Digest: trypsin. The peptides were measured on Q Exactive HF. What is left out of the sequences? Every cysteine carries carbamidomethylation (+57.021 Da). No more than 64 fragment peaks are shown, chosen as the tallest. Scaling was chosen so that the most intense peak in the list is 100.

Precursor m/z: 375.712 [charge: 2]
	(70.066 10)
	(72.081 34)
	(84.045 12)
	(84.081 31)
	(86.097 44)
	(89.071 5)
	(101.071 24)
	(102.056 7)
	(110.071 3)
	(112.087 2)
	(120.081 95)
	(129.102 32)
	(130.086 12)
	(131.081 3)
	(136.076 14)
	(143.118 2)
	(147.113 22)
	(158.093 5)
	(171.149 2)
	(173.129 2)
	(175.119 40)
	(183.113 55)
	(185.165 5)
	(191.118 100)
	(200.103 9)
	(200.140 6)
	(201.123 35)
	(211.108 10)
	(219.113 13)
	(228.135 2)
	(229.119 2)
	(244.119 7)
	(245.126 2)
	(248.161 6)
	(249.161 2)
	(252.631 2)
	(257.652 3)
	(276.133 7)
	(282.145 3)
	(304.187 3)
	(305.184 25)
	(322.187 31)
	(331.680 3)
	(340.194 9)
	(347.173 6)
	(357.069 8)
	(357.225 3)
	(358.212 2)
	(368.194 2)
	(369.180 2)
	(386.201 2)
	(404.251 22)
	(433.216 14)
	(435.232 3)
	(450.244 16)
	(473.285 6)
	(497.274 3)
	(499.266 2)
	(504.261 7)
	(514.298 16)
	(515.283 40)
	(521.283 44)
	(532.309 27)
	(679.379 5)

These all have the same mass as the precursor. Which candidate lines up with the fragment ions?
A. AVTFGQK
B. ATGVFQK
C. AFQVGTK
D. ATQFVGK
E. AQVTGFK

C (AFQVGTK).

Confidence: 0.99
What each peak is: 147.113 is y1, 248.161 is y2, 305.184 is y3, 404.251 is y4, 532.309 is y5, 679.379 is y6, 340.194 is y6(2+), 219.113 is b2, 347.173 is b3, 129.102 is y1-18, 130.086 is y1-17, 514.298 is y5-18, 515.283 is y5-17, 257.652 is y5-18(2+), 331.680 is y6-17(2+), 191.118 is a2, 200.140 is int(QV-28), 228.135 is int(QV), 276.133 is int(FQ), 386.201 is int(QVGT), 72.081 is immonium V, 84.045 is immonium Q-17, 84.081 is immonium K-17, 101.071 is immonium Q, 120.081 is immonium F